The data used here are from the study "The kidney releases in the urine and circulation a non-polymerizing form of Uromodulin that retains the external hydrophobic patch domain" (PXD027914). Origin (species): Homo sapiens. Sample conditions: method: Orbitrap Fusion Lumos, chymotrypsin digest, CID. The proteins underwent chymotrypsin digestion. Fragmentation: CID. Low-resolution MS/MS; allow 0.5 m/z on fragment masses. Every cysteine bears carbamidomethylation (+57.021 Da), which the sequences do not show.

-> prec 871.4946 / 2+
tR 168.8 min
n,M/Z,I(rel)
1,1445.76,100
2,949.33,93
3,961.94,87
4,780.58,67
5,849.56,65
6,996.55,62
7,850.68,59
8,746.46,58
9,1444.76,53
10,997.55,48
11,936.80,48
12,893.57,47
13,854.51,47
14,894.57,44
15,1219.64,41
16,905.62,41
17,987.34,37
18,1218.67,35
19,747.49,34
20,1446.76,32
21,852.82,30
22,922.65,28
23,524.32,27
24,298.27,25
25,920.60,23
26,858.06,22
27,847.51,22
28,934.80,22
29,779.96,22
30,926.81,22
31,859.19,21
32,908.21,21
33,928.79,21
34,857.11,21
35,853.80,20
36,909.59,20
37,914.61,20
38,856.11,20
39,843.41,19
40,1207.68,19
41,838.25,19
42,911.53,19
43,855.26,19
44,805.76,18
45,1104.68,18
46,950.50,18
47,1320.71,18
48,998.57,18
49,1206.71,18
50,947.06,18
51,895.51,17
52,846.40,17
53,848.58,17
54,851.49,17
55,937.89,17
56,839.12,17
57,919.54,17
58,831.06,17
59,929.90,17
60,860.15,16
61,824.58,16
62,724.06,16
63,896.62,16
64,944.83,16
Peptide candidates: {"LLAPEDPIFPIIGSLF": 0.90}
Modifications: none | Chemical formula: C86H132N16O22 | Calculated mass: 1740.9702 Da | Intensity explained: 24% | Bond coverage: 5 of 15 | Observed mass: 1740.975 Da
Peak labels: 849.56 -> b8, 996.55 -> b9, 746.46 -> y7, 1444.76 -> y13, 997.55 -> b9+i, 893.57 -> y8, 1218.67 -> y11, 747.49 -> y7+i, 524.32 -> b5, 298.27 -> b3, 1206.71 -> b11